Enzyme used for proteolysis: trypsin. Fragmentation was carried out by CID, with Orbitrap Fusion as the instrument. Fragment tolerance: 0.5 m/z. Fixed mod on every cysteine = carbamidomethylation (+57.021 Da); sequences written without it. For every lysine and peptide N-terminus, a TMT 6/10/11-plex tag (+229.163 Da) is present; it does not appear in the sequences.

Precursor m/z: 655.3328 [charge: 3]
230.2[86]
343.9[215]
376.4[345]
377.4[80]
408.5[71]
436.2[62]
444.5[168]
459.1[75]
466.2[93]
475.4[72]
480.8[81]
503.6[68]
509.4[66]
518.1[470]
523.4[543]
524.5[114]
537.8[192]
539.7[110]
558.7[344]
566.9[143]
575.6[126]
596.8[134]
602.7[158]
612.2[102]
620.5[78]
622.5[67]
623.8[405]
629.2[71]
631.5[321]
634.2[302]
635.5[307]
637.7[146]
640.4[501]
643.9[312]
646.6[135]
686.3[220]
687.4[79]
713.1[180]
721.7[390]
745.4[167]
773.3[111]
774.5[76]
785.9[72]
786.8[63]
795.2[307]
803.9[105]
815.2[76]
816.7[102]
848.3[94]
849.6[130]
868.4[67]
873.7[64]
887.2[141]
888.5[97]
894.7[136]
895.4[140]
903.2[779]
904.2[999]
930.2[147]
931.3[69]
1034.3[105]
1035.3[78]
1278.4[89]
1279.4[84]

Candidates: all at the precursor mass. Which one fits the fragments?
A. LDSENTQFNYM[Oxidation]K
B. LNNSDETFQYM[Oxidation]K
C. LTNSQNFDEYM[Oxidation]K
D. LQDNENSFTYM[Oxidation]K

Final answer: C, LTNSQNFDEYM[Oxidation]K. Count of matched b and y ions: 5 for A, 7 for B, 15 for C and 5 for D.

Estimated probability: 99%
Peak labels: 343.9 (y3^2+); 376.4 (y1); 377.4 (y1 13C); 408.5 (y4^2+); 444.5 (b6^2+ or b2); 518.1 (b7^2+); 523.4 (y2); 524.5 (y2 13C); 539.7 (y6^2+); 575.6 (b8^2+); 686.3 (y3); 687.4 (y3 13C); 721.7 (b10^2+); 745.4 (a5); 773.3 (b5); 785.9 (b11-H2O^2+); 795.2 (b11^2+)